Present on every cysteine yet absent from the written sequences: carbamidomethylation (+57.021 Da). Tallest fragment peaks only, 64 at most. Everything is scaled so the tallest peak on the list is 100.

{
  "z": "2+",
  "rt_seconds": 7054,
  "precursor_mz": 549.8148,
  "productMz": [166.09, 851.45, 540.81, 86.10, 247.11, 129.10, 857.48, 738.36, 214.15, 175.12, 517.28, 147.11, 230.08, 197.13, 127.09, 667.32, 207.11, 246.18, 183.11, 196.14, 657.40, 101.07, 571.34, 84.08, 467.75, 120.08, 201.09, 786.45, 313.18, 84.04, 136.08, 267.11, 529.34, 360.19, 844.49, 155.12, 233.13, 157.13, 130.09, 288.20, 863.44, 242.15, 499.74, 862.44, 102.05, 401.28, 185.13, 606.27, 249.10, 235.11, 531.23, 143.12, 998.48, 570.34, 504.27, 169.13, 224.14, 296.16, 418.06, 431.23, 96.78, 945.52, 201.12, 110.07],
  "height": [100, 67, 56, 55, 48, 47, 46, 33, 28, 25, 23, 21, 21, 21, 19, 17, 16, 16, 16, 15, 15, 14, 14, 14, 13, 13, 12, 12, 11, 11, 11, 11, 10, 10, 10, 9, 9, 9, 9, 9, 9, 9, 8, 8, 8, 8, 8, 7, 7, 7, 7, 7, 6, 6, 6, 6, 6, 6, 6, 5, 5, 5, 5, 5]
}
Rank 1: QIAEQQLLR (99%)
Formula: C47H83N15O15
Cleavages seen: 7 of 8
Neutral mass: 1097.615 Da
Order not shown by the fragments: Q1-I2
Annotation:
y1 +R 175.12
y2 +L 288.20
y3 +L 401.28
y4 +Q 529.34
y5 +Q 657.40
y6 +E 786.45
y7 +A 857.48
b2 +QI 242.15
b3 +A 313.18
b2-H2O 224.14
b3-NH3 296.16
a1 101.07
a2 214.15
prec-H2O^2+ 540.81
imm E-H2O 84.04
imm L/I 86.10
imm E 102.05

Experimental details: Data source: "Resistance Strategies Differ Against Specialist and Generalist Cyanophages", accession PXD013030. The sample: organism: Synechococcus; treatment: cyanophage infection. The proteins underwent trypsin digestion. Recorded with HCD fragmentation (instrument: Q Exactive).